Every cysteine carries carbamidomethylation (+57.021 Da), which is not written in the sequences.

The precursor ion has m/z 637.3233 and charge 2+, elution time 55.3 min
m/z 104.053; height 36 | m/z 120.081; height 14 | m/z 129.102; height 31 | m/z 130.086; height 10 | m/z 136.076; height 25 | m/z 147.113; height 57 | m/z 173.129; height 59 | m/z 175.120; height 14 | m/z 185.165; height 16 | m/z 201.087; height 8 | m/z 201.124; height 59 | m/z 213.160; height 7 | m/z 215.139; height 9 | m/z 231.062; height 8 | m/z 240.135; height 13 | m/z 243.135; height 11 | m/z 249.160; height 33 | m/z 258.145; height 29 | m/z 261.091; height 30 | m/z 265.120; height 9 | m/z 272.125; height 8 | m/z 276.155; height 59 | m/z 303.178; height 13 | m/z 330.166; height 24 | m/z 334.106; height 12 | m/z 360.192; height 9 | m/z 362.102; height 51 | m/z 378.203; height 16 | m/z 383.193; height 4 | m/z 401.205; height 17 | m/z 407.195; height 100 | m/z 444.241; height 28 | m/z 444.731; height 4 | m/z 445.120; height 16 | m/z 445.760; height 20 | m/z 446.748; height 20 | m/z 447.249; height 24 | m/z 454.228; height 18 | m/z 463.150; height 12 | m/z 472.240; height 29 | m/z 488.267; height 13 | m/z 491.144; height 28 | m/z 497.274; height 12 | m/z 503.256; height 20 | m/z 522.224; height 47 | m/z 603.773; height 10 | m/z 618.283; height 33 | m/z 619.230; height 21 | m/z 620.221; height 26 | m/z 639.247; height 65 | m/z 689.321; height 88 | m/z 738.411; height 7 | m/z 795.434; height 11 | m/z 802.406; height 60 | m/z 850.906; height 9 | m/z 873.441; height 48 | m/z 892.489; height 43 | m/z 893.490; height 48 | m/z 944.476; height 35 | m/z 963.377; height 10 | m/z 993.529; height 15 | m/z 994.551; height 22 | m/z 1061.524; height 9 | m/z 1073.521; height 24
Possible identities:
1) SLEAAIADAEQR, near certain
Calculated mass: 1272.6310 Da | Error: +0.8 ppm | Explained intensity: 33% | Bond coverage: 9 of 11 | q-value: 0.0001 | Source protein: Keratin, type II cytoskeletal 8 (KRT8, P05787) | Location: 330-341 | Species: Homo sapiens | Observed mass: 1272.632 Da | Residues the ladder does not order: S1-L2, A9-E10
Peak assignments: 173.129 = a2 | 175.120 = y1 | 201.124 = b2 | 272.125 = int EAA | 303.178 = y2 | 330.166 = b3 | 383.193 = b4-18 | 401.205 = b4 | 454.228 = b5-18 | 472.240 = b5 | 503.256 = y4 | 618.283 = y5 | 689.321 = y6 | 802.406 = y7 | 873.441 = y8 | 944.476 = y9 | 1073.521 = y10

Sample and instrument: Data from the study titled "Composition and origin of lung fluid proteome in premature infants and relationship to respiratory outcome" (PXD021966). Sample from Homo sapiens. Recorded for this sample: material: tracheal aspirate; clinical group: intubated premature infant with lung injury. Enzyme: trypsin. Instrument = Q Exactive; fragmentation = HCD.